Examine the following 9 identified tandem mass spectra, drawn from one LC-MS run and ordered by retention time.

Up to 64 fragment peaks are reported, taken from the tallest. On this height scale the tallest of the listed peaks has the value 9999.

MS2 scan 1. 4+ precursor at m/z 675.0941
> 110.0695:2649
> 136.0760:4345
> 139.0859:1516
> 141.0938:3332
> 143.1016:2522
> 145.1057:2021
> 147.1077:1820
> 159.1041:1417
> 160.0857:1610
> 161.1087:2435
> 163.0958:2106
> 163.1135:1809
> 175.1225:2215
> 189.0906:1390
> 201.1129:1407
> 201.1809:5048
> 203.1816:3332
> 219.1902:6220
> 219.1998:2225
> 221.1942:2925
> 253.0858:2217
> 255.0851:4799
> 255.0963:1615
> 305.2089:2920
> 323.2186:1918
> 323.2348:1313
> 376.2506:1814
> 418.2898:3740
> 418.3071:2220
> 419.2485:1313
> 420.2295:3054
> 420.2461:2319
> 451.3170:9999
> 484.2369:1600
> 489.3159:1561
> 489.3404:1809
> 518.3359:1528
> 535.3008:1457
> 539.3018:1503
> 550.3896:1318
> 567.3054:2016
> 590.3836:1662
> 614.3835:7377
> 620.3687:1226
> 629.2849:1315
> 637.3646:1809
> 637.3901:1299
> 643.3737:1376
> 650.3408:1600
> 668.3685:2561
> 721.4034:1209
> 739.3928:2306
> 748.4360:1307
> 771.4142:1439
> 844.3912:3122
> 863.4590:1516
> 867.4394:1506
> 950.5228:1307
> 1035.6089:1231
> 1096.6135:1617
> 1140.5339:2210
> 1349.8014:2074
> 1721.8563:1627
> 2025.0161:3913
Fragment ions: 136.0760 imm(Y), 420.2461 b1, 451.3170 y1, 567.3054 b2, 614.3835 y2, 650.3408 b3-H2O, 668.3685 b3, 739.3928 b4, 867.4394 b5, 1140.5339 b8
ID: (+304.21)-DFTAQTGDPTGTGTGGDSIYK(+304.21) [probable]
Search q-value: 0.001; Protein match: Peptidyl-prolyl cis-trans isomerase (Ahy_A10g046787, A0A445B0J5); Location: 48-68; Residues whose order the peaks leave open: T6-D8, P9-I19

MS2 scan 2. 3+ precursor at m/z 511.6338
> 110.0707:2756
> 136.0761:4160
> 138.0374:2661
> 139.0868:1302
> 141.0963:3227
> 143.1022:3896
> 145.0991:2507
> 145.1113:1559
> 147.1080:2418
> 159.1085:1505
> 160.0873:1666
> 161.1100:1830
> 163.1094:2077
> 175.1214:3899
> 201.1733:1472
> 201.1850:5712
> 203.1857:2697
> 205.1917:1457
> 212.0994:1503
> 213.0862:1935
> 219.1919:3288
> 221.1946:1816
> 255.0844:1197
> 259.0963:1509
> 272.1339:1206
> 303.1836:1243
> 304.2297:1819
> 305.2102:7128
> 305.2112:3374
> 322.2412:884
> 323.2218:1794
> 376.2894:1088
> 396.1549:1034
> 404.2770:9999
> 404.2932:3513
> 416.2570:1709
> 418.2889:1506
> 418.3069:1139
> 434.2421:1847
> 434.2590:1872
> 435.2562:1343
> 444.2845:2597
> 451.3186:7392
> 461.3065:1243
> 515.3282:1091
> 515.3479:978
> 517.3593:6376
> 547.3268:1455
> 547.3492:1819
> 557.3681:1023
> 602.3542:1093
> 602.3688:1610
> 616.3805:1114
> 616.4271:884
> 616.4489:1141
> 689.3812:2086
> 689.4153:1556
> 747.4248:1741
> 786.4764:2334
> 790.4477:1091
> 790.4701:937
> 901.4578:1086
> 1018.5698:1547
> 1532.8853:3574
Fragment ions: 175.1214 y1, 272.1339 y2-NH3, 305.2112 cleaved tag, 461.3065 b1, 515.3282 y4, 557.3681 b2-NH3, 616.3805 y5, 747.4248 y6, 786.4764 b4, 1018.5698 b6, 1532.8853 prec
ID: (+304.21)-RIPDMTIINR [probable]
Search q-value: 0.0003; Residues whose order the peaks leave open: I2-D4, I7-N9

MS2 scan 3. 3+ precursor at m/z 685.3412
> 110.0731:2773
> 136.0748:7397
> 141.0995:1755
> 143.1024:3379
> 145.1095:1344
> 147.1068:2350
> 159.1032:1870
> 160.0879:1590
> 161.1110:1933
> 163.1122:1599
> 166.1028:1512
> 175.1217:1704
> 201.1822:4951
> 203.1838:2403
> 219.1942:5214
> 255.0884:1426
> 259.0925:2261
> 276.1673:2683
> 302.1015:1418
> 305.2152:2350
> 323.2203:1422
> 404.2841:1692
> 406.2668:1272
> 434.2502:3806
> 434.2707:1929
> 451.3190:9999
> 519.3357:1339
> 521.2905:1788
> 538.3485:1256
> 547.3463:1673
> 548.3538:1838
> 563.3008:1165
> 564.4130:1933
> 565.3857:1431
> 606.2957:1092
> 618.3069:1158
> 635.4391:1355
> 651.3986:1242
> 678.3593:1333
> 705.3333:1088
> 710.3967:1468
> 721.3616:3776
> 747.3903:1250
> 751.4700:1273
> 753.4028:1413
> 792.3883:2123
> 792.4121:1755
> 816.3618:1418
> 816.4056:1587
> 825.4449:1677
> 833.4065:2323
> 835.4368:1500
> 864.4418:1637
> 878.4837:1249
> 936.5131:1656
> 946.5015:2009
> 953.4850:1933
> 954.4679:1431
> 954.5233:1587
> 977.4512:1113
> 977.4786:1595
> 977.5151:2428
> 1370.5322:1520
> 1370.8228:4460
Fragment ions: 175.1217 y1, 276.1673 y2, 305.2152 cleaved tag, 406.2668 b1, 521.2905 b2, 721.3616 b4, 792.4121 b5, 816.3618 y15-NH3^2, 816.4056 y7-NH3, 833.4065 y7, 946.5015 y8, 977.4786 b7
ID: (+304.21)-TDAEAANMIQSNIDTR [probable]
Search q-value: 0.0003; Residues whose order the peaks leave open: A3-E4, A6-N7, Q10-D14

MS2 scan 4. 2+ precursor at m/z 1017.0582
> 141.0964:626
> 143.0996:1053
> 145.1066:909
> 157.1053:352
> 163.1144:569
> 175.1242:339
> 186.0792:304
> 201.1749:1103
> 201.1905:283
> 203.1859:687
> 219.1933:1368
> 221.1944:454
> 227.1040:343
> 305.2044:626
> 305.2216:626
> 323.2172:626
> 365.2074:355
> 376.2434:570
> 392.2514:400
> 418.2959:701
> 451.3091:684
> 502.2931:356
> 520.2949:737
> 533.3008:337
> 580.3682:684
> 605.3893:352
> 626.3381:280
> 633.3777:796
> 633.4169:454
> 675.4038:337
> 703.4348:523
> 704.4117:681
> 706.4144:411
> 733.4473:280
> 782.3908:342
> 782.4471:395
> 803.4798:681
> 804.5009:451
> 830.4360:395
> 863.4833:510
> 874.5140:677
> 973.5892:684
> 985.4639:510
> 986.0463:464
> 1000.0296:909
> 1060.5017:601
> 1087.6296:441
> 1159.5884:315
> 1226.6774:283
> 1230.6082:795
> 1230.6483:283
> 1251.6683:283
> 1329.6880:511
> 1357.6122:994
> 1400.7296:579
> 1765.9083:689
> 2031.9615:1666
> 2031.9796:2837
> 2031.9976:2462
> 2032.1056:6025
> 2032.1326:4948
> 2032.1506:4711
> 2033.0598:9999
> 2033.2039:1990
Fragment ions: 392.2514 b1, 451.3091 y1, 502.2931 b2-H2O, 520.2949 b2, 580.3682 y2, 605.3893 a3, 633.3777 b3, 704.4117 b4, 803.4798 b5, 874.5140 b6, 973.5892 b7, 1060.5017 y6, 1159.5884 y7, 1230.6082 y8, 1251.6683 b9, 1329.6880 y9, 1400.7296 y10
ID: (+304.21)-SQLAVAVYDSDEK(+304.21) [probable]
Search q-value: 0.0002; Residues whose order the peaks leave open: Y8-D9, S10-D11

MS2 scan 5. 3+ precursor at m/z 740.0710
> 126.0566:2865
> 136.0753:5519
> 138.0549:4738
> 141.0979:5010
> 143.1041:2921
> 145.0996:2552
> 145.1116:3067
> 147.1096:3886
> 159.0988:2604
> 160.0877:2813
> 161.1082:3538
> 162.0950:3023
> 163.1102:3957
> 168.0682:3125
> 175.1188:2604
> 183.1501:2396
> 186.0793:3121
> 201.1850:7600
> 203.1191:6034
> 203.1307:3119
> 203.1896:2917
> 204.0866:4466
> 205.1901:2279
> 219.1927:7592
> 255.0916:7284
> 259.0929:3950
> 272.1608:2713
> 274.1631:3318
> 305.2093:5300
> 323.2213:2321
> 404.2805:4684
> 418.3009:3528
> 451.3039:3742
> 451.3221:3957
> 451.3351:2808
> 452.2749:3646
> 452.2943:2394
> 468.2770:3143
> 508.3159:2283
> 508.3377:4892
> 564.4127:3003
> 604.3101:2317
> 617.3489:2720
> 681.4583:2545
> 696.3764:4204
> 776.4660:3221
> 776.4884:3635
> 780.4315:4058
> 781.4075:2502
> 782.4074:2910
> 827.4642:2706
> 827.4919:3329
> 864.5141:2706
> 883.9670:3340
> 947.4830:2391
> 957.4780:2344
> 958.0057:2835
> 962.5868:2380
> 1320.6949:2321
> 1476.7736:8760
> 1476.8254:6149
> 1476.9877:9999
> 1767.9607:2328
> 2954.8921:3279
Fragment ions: 175.1188 y1, 452.2749 b1, 604.3101 b8^2, 617.3489 y5, 696.3764 b10^2, 827.4642 y7, 883.9670 y16^2, 1320.6949 b9
ID: (+304.21)-FPGRDNESLAPIFTPPR [probable]
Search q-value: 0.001; Residues whose order the peaks leave open: P2-S8, P11-I12, F13-P16

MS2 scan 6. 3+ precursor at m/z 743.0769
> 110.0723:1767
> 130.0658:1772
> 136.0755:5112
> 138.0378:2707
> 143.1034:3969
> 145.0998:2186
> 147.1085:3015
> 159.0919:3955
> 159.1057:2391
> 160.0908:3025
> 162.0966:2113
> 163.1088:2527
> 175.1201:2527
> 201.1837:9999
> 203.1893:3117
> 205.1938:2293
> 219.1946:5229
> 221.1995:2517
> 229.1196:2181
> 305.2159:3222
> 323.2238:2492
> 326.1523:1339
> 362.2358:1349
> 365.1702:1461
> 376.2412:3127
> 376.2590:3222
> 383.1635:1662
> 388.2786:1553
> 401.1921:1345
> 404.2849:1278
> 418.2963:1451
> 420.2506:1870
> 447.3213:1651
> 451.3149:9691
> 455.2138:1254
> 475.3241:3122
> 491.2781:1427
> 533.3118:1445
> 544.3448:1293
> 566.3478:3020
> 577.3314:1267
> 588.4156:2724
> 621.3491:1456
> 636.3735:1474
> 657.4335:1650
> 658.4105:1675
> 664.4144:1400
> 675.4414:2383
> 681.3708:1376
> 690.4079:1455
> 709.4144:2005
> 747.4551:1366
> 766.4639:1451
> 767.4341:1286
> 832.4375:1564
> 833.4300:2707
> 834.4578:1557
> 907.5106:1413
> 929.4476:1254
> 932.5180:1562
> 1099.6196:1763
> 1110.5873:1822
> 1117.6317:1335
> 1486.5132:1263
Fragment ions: 159.0919 imm(W), 305.2159 cleaved tag, 447.3213 a2, 451.3149 y1, 475.3241 b2, 566.3478 y2, 657.4335 b4-H2O, 675.4414 b4, 1099.6196 b8-H2O, 1110.5873 y7, 1117.6317 b8
ID: (+304.21)-AVISLQSNPGWGFDK(+304.21) [probable]
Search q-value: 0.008; Residues whose order the peaks leave open: A1-V2, I3-S4, L5-N8, P9-F13

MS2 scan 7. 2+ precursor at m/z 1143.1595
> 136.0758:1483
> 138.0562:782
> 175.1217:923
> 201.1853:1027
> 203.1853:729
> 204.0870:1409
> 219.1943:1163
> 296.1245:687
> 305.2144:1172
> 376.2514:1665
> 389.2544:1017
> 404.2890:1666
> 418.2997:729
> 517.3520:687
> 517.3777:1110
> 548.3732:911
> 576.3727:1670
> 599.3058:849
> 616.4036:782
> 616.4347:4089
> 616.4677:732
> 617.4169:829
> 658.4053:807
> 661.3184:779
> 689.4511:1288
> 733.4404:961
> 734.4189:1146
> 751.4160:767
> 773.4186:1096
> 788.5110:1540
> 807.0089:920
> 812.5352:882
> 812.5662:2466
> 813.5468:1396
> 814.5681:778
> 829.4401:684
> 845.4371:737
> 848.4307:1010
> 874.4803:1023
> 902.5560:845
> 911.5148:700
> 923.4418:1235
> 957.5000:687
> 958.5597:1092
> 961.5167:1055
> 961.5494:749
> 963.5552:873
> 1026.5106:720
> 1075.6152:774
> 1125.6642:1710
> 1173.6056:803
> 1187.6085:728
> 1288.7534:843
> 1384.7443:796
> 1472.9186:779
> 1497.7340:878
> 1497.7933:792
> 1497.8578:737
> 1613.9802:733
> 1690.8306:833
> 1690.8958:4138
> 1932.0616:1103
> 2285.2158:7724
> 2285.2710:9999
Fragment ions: 175.1217 y1, 305.2144 cleaved tag, 376.2514 b1, 548.3732 a3, 576.3727 b3, 689.4511 b4, 773.4186 y6, 788.5110 b5, 902.5560 b6, 1173.6056 y10, 1497.7933 y13
ID: (+304.21)-ASLLVNPLALTDDQILER [probable]
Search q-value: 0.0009; Protein match: Protein SIEVE ELEMENT OCCLUSION B (Ahy_A02g005455, A0A445E770); Location: 18-35; Residues whose order the peaks leave open: S2-L3, P7-L8, A9-D12, D13-E17

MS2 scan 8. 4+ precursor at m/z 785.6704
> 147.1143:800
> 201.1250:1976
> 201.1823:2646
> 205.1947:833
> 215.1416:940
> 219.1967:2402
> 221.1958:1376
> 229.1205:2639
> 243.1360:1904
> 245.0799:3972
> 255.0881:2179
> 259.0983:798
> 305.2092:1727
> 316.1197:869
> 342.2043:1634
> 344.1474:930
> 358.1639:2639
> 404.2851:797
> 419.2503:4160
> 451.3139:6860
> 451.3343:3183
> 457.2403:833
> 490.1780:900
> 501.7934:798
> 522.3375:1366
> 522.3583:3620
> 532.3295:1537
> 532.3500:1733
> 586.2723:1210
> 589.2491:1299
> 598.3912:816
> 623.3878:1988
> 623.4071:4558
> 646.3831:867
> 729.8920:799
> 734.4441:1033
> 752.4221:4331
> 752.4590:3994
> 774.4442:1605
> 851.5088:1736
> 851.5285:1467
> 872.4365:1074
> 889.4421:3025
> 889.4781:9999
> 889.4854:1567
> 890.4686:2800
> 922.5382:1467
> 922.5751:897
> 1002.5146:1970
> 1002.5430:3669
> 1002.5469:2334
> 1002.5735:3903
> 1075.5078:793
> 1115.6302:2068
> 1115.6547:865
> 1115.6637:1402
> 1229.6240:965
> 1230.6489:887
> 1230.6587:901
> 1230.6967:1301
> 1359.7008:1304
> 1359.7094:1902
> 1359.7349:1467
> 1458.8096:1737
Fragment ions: 305.2092 cleaved tag, 419.2503 b1, 451.3139 y1, 522.3583 y2, 532.3295 b2, 623.4071 y3, 646.3831 b3, 734.4441 y4-H2O, 752.4590 y4, 774.4442 b4, 851.5088 y5, 872.4365 b5-NH3, 889.4781 b5, 922.5382 y6, 1002.5469 b6, 1115.6302 b7, 1230.6587 b8, 1359.7094 b9
ID: (+304.21)-NLNQDILDEVIEVSSDEAVETAK(+304.21) [confident]
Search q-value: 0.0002; Residues whose order the peaks leave open: V10-E17

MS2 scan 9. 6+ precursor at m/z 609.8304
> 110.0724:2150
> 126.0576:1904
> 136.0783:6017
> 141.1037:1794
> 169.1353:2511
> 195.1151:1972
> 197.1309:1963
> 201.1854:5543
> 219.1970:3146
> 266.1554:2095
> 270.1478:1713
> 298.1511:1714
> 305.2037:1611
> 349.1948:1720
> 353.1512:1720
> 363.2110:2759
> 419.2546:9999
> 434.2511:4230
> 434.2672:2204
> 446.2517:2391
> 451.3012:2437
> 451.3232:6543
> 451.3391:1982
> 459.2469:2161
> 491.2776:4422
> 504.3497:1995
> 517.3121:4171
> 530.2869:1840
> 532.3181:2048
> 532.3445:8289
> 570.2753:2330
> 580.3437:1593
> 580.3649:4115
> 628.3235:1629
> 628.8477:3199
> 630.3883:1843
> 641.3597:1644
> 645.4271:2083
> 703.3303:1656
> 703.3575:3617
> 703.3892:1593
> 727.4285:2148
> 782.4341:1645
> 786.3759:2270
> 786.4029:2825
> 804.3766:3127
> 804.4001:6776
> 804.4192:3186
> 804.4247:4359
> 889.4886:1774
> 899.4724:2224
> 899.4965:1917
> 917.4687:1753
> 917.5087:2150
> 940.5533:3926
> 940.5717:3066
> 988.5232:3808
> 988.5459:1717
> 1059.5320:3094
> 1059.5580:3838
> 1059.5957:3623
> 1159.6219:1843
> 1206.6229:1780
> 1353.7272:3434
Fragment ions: 136.0783 imm(Y), 434.2511 b1, 451.3232 y1, 491.2776 b2, 580.3649 y2, 628.8477 y8^2, 703.3575 b4, 727.4285 y3, 786.4029 b5-H2O, 804.4001 b5, 899.4724 b6-H2O, 988.5232 b7, 1059.5580 b8, 1159.6219 y7, 1206.6229 b9, 1353.7272 y9
ID: (+304.21)-EGPDTIAAFIAEPVMGAGGVIPPPATYFEK(+304.21) [probable]
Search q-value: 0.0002; Residues whose order the peaks leave open: P3-D4, I6-A7, I10-I21, P24-Y27
Further peaks fit a co-eluting peptide: (+304.21)-NLILQGDAHIDPNVLQLTR, 4+, precursor 609.35. Ions: 517.3121 y4, 630.3883 y5, 645.4271 b3, 940.5533 y8

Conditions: organism=Arachis hypogaea. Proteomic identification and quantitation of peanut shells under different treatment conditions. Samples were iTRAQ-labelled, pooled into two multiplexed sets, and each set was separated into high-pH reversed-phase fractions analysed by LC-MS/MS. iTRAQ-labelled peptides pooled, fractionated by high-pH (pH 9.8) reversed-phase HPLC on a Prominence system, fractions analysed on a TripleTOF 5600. Sample conditions: run type: fraction series; material: shell; extract: high-pH reversed-phase peptide fraction; itraq channels: mixed treatment conditions. The protease used was trypsin. The measurements were made on TripleTOF 5600.